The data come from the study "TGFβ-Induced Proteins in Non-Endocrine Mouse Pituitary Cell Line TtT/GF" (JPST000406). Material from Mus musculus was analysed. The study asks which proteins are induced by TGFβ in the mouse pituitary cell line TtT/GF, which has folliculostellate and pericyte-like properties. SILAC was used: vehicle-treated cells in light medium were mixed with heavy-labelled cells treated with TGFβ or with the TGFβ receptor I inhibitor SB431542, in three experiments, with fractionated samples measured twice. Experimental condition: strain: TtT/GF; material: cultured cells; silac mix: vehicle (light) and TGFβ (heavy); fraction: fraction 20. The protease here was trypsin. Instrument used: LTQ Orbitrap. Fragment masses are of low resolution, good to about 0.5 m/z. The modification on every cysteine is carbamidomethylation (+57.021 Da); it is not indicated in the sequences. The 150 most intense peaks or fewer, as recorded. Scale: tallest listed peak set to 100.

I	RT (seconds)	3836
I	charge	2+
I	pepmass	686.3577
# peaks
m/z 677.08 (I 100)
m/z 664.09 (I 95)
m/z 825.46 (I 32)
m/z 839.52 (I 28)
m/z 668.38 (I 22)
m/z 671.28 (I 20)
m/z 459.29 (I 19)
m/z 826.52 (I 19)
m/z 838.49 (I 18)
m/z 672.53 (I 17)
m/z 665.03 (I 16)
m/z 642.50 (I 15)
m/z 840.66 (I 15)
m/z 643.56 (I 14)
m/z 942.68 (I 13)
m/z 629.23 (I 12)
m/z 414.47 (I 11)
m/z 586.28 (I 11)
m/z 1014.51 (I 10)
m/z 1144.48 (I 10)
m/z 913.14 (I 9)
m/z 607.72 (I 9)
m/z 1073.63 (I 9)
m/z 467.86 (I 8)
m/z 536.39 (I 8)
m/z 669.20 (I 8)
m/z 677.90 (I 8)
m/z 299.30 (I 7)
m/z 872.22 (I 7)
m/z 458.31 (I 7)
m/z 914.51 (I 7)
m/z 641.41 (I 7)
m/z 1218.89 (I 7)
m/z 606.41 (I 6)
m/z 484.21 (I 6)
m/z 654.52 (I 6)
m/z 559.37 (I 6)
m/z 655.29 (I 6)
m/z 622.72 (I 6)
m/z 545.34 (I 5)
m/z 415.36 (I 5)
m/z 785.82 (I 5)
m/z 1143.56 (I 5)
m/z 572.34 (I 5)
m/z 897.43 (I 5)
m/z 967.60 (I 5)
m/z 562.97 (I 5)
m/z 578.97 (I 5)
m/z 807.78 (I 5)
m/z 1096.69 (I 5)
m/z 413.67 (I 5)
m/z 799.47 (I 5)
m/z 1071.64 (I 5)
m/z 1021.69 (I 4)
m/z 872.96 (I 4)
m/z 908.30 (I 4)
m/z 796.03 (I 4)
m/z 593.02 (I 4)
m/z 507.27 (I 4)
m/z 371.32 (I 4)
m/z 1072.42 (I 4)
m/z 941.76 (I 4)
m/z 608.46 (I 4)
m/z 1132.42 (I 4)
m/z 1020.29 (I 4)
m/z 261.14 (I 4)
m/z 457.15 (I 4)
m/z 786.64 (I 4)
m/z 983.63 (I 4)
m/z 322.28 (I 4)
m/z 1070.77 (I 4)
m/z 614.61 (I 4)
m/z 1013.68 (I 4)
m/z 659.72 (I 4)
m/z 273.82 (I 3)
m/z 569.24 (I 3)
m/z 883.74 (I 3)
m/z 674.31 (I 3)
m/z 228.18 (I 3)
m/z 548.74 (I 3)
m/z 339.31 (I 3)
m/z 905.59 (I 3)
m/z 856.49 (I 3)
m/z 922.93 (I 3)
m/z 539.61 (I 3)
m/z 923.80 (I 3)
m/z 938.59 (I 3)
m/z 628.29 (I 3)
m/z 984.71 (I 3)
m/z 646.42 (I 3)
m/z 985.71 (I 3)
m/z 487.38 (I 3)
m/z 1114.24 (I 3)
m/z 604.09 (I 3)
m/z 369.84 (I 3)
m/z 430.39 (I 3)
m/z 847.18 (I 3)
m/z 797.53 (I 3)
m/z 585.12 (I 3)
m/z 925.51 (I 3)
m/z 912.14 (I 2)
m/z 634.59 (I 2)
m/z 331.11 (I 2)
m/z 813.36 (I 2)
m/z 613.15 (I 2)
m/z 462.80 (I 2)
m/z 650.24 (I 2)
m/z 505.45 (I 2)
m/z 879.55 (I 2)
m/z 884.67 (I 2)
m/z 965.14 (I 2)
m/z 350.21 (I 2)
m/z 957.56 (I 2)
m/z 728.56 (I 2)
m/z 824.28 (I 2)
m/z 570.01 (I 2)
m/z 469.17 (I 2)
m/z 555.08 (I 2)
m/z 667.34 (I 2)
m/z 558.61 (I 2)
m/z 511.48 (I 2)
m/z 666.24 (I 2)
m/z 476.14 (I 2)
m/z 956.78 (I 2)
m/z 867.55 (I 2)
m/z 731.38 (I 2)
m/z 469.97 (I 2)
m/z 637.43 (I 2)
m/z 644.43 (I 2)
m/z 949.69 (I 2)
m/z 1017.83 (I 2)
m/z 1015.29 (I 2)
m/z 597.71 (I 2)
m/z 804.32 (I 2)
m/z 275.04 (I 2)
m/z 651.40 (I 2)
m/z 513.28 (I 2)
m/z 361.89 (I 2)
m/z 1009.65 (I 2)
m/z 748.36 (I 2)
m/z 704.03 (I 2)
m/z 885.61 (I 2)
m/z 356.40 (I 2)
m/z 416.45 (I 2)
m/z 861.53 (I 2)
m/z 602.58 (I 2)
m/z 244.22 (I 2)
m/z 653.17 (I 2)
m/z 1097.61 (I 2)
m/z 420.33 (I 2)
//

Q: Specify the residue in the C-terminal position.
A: Lysine (K)

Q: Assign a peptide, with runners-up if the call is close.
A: {"NLAMGVNLTSMSK[Label:13C(6)]": "very high, 99%"}

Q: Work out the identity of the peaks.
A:
371.32  y3
458.31  y4
559.37  y5
672.53  y6
942.68  y9
1073.63  y10
1144.48  y11
228.18  b2
299.30  b3
430.39  b4
487.38  b5
586.28  b6
914.51  b9
867.55  y8-H2O
983.63  b10-H2O
459.29  a5
677.08  precursor-H2O^2
984.71  b10-H2O iso1